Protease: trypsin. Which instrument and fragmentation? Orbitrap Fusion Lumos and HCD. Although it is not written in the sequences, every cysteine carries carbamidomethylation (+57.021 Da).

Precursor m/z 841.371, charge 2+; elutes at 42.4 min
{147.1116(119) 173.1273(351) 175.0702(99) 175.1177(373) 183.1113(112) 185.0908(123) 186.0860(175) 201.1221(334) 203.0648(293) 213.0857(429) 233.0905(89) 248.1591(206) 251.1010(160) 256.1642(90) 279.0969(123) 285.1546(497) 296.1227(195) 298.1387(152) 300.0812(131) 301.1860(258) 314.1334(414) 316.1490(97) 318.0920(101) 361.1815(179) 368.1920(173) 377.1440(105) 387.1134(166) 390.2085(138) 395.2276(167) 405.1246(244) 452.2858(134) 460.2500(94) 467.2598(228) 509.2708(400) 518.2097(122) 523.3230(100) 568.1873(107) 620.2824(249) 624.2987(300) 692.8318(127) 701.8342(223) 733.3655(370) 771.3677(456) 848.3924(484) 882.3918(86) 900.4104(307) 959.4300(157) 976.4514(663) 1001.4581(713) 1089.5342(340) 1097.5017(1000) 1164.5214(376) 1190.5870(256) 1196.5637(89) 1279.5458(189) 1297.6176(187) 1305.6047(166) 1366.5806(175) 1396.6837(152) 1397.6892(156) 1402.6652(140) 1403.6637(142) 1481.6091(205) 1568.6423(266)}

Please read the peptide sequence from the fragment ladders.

Charge 2+ and m/z 841.371 put the neutral mass of the precursor at 1680.727 Da.

The y ions, taken from the C-terminus, build up from water plus a proton (19.018):
y1 147.1116: +128.0938 = K
y2 248.1591: +101.0475 = T
y3 395.2276: +147.0685 = F
y4 509.2708: +114.0432 = N
y5 624.2987: +115.0279 = D
y6 771.3677: +147.0690 = F
y7 900.4104: +129.0427 = E
y8 1001.4581: +101.0477 = T
y9 1164.5214: +163.0633 = Y
y10 1279.5458: +115.0244 = D
y11 1366.5806: +87.0348 = S
y12 1481.6091: +115.0285 = D
y13 1568.6423: +87.0332 = S
Step from the final y ion to the whole peptide (MH+): 113.09 = L/I

b series, reading in from the N-terminus, initial value a proton (1.007):
b2 201.1221: +200.1148 = a gap that could be L/I + S, or T + V
b3 316.1490: +115.0269 = D
b5 518.2097: +202.0607 = a gap that could be A + M, or D + S

The matched sequence, ISDSDYTEFDNFTK, has a theoretical mass of 1680.716 Da. Caveat: nothing in these steps tells L from I.

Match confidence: 0.90
Matched peaks: 1001.46 y(8) | 771.37 y(6) | 509.27 y(4) | 1164.52 y(9) | 173.13 a(2) | 201.12 b(2) | 900.41 y(7) | 624.30 y(5) | 1568.64 y(13) | 405.12 internal-SDSD | 248.16 y(2) | 1481.61 y(12) | 1279.55 y(10) | 1366.58 y(11) | 395.23 y(3) | 298.14 b(3)-H2O | 300.08 internal-DSD-H2O | 518.21 b(5) | 147.11 y(1) | 183.11 b(2)-H2O | 377.14 internal-FDN | 318.09 internal-DSD | 316.15 b(3) | 882.39 y(7)-H2O